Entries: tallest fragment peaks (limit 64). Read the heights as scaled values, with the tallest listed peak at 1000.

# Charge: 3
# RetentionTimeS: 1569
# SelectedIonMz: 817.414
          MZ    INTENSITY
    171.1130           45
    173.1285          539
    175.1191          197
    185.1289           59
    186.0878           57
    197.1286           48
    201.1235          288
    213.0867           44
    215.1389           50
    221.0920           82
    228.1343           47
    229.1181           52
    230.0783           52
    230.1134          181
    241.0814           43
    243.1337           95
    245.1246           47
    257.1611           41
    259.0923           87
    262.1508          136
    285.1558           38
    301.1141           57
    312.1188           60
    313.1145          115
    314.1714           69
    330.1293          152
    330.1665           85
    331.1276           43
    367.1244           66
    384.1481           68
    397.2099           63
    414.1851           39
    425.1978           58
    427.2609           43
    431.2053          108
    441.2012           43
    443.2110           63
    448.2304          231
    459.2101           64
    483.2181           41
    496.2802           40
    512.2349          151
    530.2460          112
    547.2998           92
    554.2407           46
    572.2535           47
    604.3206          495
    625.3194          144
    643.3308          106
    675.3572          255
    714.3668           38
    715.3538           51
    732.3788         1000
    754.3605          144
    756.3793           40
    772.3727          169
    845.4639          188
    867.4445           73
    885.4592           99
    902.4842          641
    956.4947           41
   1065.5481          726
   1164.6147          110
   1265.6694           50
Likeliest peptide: TVEEALEIANDTVYGLGAGVWSR (0.99)
PTMs: none; Monoisotopic mass: 2449.2125 Da; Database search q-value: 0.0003; Precursor neutral mass: 2449.220 Da
Peak annotations: int GL (171.11), a(2) (173.13), y(1) (175.12), int AL (185.13), int AN (186.09), b(2) (201.12), int LE-CO (215.14), int YG (221.09), int GLG (228.13), int VE (229.12), int ND (230.08), int EE-H2O (241.08), int LE (243.13), y(2)-NH3 (245.12), int EE (259.09), y(2) (262.15), int GAGV (285.16), int AND (301.11), int EEA-H2O (312.12), int NDT-H2O (313.11), int EAL (314.17), int EEA (330.13), b(3) (330.17), int NDT (331.13), y(3)-NH3 (431.21), b(4)-H2O (441.20), int EEAL (443.21), y(3) (448.23), b(4) (459.21), b(5)-H2O (512.23), b(5) (530.25), y(4) (547.30), y(5) (604.32), b(6)-H2O (625.32), b(6) (643.33), y(6) (675.36), y(7)-H2O (714.37), y(7)-NH3 (715.35), y(7) (732.38), b(7)-H2O (754.36), b(7) (772.37), y(8) (845.46), b(8)-H2O (867.44), b(8) (885.46), y(9) (902.48), b(9) (956.49), y(10) (1065.55), y(11) (1164.61), y(12) (1265.67)

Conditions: Peptides were generated by digestion with trypsin. Fragmentation by HCD; spectra measured on Q Exactive.